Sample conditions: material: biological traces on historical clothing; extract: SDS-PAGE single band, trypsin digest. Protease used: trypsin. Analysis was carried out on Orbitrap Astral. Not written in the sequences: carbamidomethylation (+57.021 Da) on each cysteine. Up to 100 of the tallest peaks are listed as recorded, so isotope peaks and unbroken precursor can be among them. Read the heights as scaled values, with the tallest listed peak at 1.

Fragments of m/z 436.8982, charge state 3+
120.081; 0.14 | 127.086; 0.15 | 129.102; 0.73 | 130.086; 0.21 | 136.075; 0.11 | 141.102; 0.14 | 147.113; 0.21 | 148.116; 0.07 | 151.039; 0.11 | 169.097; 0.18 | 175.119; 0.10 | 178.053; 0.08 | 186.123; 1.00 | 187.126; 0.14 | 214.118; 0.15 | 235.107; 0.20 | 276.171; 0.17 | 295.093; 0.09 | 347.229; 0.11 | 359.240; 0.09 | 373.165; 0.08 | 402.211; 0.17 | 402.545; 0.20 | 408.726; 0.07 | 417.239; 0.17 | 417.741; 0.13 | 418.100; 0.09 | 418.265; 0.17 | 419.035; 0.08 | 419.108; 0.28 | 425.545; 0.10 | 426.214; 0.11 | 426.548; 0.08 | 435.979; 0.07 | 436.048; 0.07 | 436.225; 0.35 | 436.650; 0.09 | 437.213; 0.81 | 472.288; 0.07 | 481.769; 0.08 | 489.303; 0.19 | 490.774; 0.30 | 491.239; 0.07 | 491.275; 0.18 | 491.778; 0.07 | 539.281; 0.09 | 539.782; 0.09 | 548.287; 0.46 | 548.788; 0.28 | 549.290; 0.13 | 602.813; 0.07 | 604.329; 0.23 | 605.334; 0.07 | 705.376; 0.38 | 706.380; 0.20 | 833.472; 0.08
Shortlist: {"NVDFKTDAASLK": "99%"}
Modifications: none; Formula: C57H93N15O20; Mass error: +0.5 ppm; Intensity explained: 60%; Bonds covered: 9 of 11; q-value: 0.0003; Measured neutral mass: 1307.673 Da
Assignments: y(1) (147.113); y(3) (347.229); y(4) (418.265); y(5) (489.303); y(6) (604.329); y(7) (705.376); y(8) (833.472); y(8)++ (417.239); y(9)++ (490.774); y(10)++ (548.287); b(2) (214.118); y(1)-H2O (129.102); y(1)-NH3 (130.086); y(8)-NH3++ (408.726); y(9)-H2O++ (481.769); y(10)-H2O++ (539.281); a(2) (186.123); internal-FK (276.171); imm(F) (120.081); a(2) 13C (187.126); y(8)++ 13C (417.741); y(9)++ 13C (491.275); y(9)++ 13C2 (491.778); y(10)-H2O++ 13C (539.782); y(10)++ 13C (548.788); y(10)++ 13C2 (549.290); y(6) 13C (605.334); y(7) 13C (706.380)